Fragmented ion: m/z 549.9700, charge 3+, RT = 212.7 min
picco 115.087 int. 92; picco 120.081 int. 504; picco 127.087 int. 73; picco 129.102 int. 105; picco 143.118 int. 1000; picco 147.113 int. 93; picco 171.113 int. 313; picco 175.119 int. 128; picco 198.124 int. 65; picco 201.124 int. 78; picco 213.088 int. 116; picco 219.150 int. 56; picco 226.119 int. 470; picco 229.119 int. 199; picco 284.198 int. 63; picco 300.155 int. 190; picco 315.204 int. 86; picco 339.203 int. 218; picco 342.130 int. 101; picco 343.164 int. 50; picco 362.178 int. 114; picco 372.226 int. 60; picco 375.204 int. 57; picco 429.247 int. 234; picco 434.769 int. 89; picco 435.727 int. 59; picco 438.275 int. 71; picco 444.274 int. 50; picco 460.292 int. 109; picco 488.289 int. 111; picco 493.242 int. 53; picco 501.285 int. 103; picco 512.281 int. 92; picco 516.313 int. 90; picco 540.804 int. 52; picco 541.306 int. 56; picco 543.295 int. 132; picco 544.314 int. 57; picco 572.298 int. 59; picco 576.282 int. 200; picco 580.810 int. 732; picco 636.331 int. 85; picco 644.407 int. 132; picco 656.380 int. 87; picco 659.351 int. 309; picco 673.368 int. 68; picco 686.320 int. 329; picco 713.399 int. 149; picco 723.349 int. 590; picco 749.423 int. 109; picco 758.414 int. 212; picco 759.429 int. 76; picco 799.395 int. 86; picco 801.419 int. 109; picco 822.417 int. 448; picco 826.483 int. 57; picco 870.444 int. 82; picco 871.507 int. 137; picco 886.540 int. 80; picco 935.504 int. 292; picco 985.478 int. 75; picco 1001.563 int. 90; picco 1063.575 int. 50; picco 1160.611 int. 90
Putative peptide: GILGFPQIVFM[Oxidation]GGPAK 99%
Modified residues: oxidation on M11 | Molecular formula: C78H122N18O19S | Monoisotopic mass: 1646.8854 Da | Bond coverage: 12 of 15 | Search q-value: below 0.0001
Identified fragments:
y1 147.113
y3 315.204
y4 372.226
y5 429.247
y6 576.282
y7 723.349
y7 2+ 362.178
y8 822.417
y9 935.504
y10 1063.575
y11 1160.611
y11 2+ 580.810
b2 171.113
b3 284.198
b5 488.289
b7 713.399
b8 826.483
y1-H2O 129.102
y2-NH3 201.124
y6-CH4SO 512.281
y7-CH4SO 659.351
y9-CH4SO 871.507
y11-NH3 2+ 572.298
a2 143.118
a5 460.292
internal-PQ-CO 198.124
internal-PQ 226.119
internal-PQI 339.203
internal-PQIV 438.275
imm. F 120.081

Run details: Experimental condition: organism: Synechococcus; treatment: cyanophage infection. Cleaved with trypsin. Spectra from Q Exactive, fragmentation method HCD.